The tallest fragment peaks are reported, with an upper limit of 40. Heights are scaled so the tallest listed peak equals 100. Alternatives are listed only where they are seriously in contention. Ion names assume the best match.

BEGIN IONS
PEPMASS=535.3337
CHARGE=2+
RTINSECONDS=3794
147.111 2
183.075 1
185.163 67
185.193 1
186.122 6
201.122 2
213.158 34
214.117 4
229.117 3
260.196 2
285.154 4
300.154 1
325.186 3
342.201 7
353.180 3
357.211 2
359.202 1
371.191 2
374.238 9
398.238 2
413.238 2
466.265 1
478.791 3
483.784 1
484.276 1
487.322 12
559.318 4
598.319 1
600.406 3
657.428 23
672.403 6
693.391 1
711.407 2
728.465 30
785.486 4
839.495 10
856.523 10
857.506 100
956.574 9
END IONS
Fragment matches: {"y(1)": 147.111, "y(2)": 260.196, "y(3)": 374.238, "y(4)": 487.322, "y(5)": 600.406, "y(6)": 657.428, "y(7)": 728.465, "y(8)": 857.506, "y(9)": 956.574, "y(9)(2+)": 478.791, "b(2)": 213.158, "b(3)": 342.201, "b(4)": 413.238, "y(3)-NH3": 357.211, "y(8)-H2O": 839.495, "a(2)": 185.163, "internal VE-CO": 201.122, "internal VE": 229.117, "internal VEA": 300.154, "internal EAGL": 371.191, "internal GLIN": 398.238}
Candidate peptides:
#1 LVEAGLINLK	0.99
Chemical formula: C49H88N12O14
Monoisotopic mass: 1068.6543 Da
Mass error: -1.4 ppm
Explained intensity: 86%
Cleavages seen: 9 of 9
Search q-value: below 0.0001
Stretches of unproven order: none

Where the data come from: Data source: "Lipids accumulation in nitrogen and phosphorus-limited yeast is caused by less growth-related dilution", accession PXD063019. The study's record names Yarrowia lipolytica and Rhodotorula toruloides. The peptides come from proteins digested with trypsin. Fragmentation method: HCD.